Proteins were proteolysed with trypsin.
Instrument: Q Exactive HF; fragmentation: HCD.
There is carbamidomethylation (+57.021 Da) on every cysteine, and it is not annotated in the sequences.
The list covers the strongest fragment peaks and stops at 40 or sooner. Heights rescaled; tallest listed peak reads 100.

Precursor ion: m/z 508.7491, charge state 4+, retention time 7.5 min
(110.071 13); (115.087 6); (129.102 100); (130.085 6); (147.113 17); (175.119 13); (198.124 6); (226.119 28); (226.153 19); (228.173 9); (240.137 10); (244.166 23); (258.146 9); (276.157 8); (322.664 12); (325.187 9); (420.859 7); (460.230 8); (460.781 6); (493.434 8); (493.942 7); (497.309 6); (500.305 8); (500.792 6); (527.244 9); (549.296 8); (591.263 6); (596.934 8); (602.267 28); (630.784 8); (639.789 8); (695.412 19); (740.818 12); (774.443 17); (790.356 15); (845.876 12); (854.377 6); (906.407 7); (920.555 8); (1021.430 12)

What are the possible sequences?
1) VKPQVSDEKDEDEKEEK | near certain

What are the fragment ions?
129.102,y(1)-H2O+
602.267,y(15)+++
147.113,y(1)+
790.356,y(13)++
322.664,y(5)-H2O++
740.818,y(12)++
845.876,y(14)-NH3++
1021.430,y(8)+
228.173,b(2)+
527.244,y(13)+++
258.146,y(2)-H2O+
325.187,int PQV
639.789,y(10)++
630.784,y(10)-H2O++
276.157,y(2)+
906.407,y(7)+
854.377,y(14)++
130.085,y(1)-NH3+

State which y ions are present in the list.
y1, y2, y7, y8, y10, y12, y13, y14 and y15.

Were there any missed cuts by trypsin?
Cleavage was missed after K9 and K14, for a total of 2.

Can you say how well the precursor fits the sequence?
Error in ppm: +1.4 (calculated m/z 508.7484).